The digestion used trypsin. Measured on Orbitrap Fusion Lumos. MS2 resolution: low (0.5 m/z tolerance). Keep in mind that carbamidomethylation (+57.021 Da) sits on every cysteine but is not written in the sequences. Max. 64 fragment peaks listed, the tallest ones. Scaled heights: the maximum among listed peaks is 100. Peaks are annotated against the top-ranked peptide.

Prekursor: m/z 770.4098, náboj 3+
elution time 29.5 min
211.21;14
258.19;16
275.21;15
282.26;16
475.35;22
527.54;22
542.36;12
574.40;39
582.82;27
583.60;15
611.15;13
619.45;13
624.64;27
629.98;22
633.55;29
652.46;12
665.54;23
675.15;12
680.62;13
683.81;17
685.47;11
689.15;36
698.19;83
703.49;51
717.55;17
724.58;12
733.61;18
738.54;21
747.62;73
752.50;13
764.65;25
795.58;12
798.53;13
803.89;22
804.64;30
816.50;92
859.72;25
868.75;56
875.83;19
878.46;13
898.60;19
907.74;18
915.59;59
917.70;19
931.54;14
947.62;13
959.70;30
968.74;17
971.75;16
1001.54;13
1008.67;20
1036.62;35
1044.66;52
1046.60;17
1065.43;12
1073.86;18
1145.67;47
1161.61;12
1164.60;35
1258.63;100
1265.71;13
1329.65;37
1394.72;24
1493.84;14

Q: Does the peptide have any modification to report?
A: No modification to report.

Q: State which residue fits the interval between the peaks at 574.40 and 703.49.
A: Subtraction gives 129.09, which matches the residue mass of glutamate (E) (129.04).

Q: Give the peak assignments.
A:
258.19  y2-NH3+
275.21  y2+
475.35  y4+
574.40  y5+
582.82  b10++
633.55  b11++
652.46  b5+
685.47  y6-H2O+
689.15  b12-H2O++
698.19  b12++
703.49  y6+
738.54  b13-H2O++
747.62  b13++
764.65  precursor-H2O+++
798.53  y7-H2O+
803.89  b14++
816.50  y7+
859.72  b15-H2O++
868.75  b15++
878.46  b7+
898.60  y8-NH3+ or y16-H2O++
907.74  y16++
915.59  y8+
959.70  b17-H2O++
968.74  b17++
971.75  y17++
1036.62  b9+
1044.66  y9+
1073.86  y19++
1145.67  y10+
1164.60  b10+
1265.71  b11+
1394.72  b12+
1493.84  b13+

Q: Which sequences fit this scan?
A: YGFKRPESAQTEVLEVTVQK
Match confidence: confident, 99%
Other candidates: none close

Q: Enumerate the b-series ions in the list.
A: b5, b7, b9, b10, b11, b12, b13, b14, b15 and b17.